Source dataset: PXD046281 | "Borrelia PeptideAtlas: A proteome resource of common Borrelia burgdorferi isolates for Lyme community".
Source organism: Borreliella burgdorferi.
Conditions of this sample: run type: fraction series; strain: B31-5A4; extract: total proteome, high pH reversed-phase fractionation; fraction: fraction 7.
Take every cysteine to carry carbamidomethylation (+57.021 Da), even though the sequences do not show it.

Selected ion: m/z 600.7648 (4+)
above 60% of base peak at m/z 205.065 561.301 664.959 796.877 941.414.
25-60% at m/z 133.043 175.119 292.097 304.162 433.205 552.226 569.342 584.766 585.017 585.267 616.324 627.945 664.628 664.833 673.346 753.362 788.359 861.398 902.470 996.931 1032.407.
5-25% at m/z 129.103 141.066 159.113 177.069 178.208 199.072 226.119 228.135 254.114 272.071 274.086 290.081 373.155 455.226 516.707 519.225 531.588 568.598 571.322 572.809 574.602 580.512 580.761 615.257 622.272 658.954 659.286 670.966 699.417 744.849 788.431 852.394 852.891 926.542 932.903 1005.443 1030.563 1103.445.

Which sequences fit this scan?
1) M[+15.9949]GSVQCESCNSNKNNIKEER (99%)

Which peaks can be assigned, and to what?
175.119: y1 +R
304.162: y2 +E
433.205: y3 +E
561.301: y4 +K
788.431: y6 +NI
902.470: y7 +N
1030.563: y8 +K
572.809: y9^2 +N
616.324: y10^2 +S
673.346: y11^2 +N
753.362: y12^2 +C
796.877: y13^2 +S
531.588: y13^3
861.398: y14^2 +E
574.602: y14^3
941.414: y15^2 +C
627.945: y15^3
1005.443: y16^2 +Q
205.065: b2 +M[+15.9949]G
292.097: b3 +S
519.225: b5 +VQ
664.833: y11-NH3^2
744.849: y12-NH3^2
788.359: y13-NH3^2
852.394: y14-H2O^2
852.891: y14-NH3^2
932.903: y15-NH3^2
996.931: y16-NH3^2
141.066: b2-CH4SO
274.086: b3-H2O
373.155: b4-H2O
455.226: b5-CH4SO
615.257: b6-CH4SO
177.069: a2
584.766: p-CH4SO^4
228.135: internal VQ
272.071: internal CE-H2O
290.081: internal CE
133.043: immonium C(cam)
585.017: p-CH4SO^4 isotope
585.267: p-CH4SO^4 2nd isotope

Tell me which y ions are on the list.
y1, y2, y3, y4, y6, y7, y8, y9, y10, y11, y12, y13, y14, y15 and y16.

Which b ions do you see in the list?
b2, b3 and b5.